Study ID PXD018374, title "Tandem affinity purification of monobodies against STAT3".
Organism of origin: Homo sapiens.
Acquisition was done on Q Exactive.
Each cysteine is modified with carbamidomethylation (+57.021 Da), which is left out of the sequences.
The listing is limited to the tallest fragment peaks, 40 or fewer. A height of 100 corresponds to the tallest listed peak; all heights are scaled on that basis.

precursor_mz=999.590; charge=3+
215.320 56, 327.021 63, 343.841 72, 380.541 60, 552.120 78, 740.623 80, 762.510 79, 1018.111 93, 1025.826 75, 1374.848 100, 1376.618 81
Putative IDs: unknown
Precursor neutral mass: 2995.748 Da